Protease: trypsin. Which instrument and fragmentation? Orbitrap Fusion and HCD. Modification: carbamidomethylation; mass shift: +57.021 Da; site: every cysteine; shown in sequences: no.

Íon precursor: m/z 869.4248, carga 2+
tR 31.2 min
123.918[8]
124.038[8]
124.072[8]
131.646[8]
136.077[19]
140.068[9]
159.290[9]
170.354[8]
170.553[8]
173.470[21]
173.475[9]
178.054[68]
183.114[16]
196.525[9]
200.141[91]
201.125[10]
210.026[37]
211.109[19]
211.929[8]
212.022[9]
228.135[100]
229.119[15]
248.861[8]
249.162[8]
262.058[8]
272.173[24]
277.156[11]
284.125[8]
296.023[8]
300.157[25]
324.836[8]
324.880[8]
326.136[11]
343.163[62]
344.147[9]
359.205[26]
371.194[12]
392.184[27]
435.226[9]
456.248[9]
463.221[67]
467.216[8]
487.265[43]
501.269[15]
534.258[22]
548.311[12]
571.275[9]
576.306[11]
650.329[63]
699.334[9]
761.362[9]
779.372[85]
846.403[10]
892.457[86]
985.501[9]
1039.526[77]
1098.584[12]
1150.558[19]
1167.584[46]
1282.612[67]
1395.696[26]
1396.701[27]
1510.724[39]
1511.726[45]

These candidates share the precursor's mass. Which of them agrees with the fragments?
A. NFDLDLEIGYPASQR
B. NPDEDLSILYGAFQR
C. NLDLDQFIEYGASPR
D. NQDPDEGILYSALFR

Answer: C

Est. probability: 0.99
Labelled peaks:
immonium Y	136.077
a2	200.141
int(LD-CO)	201.125
b2-NH3	211.109
b2	228.135
int(LD)	229.119
y2	272.173
b3-NH3	326.136
b3	343.163
int(DLD)	344.147
y3	359.205
b4	456.248
int(IEYG)	463.221
y5	487.265
b5	571.275
y6	650.329
b6	699.334
y7-H2O	761.362
y7	779.372
b7	846.403
y8	892.457
y9	1039.526
y10-NH3	1150.558
y10	1167.584
y11	1282.612
y12	1395.696
y12 isotope	1396.701
y13	1510.724
y13 isotope	1511.726